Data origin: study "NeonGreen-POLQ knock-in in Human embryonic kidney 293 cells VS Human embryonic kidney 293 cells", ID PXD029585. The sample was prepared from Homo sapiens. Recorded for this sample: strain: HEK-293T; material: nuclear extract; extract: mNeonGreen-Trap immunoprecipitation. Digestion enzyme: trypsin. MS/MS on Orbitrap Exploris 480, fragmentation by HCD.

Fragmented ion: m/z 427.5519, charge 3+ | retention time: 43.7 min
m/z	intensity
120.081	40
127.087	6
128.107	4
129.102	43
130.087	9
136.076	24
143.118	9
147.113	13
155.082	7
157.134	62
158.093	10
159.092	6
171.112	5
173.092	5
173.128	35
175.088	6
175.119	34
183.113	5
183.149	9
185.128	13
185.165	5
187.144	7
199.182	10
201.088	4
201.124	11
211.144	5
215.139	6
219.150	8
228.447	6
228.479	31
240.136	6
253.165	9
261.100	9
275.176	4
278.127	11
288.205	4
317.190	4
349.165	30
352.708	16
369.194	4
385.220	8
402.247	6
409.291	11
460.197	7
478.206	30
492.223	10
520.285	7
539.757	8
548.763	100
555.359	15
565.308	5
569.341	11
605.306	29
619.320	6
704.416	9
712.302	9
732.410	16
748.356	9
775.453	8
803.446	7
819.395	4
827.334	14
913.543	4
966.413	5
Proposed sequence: ALLRDYAEACR 0.99
Precursor error: -0.3 ppm
Bond coverage: 10 of 10
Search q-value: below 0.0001
Species: Homo sapiens
Order not shown by the fragments: none
Identified fragments:
- 136.076: immonium Y
- 157.134: a2
- 158.093: y1-NH3
- 173.092: internal-AE-CO
- 175.088: y3++
- 175.119: y1
- 185.128: b2
- 201.088: internal-AE
- 219.150: b4-NH3++
- 261.100: y2-NH3
- 278.127: y2
- 349.165: y3
- 385.220: internal-LRD
- 460.197: y4-H2O
- 478.206: y4
- 492.223: y8++
- 539.757: y9-H2O++
- 548.763: y9++
- 569.341: b5
- 605.306: y10++
- 712.302: y6
- 732.410: b6
- 803.446: b7
- 827.334: y7
- 966.413: y8-NH3